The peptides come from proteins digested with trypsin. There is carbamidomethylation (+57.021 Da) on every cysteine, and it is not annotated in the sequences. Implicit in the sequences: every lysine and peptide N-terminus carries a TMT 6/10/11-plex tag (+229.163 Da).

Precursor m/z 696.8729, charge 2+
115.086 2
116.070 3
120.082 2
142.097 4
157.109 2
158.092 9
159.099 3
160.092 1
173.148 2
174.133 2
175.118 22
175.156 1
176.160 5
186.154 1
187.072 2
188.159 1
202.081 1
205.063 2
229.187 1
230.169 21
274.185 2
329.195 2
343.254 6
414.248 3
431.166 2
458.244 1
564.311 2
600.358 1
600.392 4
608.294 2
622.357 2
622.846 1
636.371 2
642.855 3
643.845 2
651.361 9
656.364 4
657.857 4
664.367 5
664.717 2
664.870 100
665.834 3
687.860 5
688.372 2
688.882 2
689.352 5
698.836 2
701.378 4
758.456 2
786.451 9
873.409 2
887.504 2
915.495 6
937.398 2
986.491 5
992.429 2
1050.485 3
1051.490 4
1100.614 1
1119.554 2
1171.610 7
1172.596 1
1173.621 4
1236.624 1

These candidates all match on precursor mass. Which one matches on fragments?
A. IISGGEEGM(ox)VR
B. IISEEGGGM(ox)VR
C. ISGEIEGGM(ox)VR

(A)
Matched b and y fragment ions: 9 for A, 7 for B and 6 for C.

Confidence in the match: high, 99%
Fragment annotation:
y1	175.118
y2	274.185
y9	937.398
y10	1050.485
b1	343.254
b4	600.392
b6	786.451
b7	915.495
b9	1119.554
y1-H2O	157.109
y1-NH3	158.092
y9-CH4SO	873.409
y10-CH4SO	986.491
a6	758.456
a7	887.504
precursor-CH4SO++	664.870
precursor-H2O++	687.860
internal SGG	202.081
whole tag	230.169
y10 isotope	1051.490